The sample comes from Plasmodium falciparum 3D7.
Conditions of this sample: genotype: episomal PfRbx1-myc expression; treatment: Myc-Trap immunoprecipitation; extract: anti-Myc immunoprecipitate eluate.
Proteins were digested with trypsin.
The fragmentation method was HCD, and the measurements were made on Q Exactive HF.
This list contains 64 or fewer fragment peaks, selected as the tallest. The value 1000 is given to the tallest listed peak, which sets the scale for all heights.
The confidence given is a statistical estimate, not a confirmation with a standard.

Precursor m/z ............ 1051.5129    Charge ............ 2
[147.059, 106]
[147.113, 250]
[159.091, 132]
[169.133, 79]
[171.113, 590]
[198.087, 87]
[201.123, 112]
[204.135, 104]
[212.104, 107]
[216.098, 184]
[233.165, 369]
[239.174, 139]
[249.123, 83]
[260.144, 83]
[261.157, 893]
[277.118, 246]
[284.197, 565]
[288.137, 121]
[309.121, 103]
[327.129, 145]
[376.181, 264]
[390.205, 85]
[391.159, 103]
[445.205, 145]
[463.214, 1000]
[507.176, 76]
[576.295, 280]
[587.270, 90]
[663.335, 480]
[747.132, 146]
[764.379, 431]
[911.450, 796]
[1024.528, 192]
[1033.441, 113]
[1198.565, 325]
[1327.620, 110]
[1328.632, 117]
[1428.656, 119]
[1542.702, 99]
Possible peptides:
- GILFENTEC[Propionamide]IFTSISDGGK (prob. 90%)
Modified residues: propionamide on C9
Molecular formula: C92H144N22O32S
Theoretical neutral mass: 2101.0038 Da
Error: +3.6 ppm
Backbone bonds with an ion: 16 of 18
Protein match: Vesicle-fusing ATPase (PF3D7_0303000, O77313)
Protein positions: 211-229
Measured neutral mass: 2101.011 Da
Order taken from the database: G1-I2, F4-E5
What each peak is: y1 = 147.113, b2 = 171.113, NT-H2O internal = 198.087, SI internal = 201.123, y2 = 204.135, NT internal = 216.098, FT internal = 249.123, C[Propionamide]I-CO internal = 260.144, y3 = 261.157, FE internal = 277.118, b3 = 284.197, C[Propionamide]I internal = 288.137, y4 = 376.181, LFE internal = 390.205, FEN internal = 391.159, y5-H2O = 445.205, y5 = 463.214, y6 = 576.295, y7 = 663.335, y8 = 764.379, y9 = 911.450, y10 = 1024.528, y11 = 1198.565, y12 = 1327.620, y12 isotope = 1328.632, y13 = 1428.656, y14 = 1542.702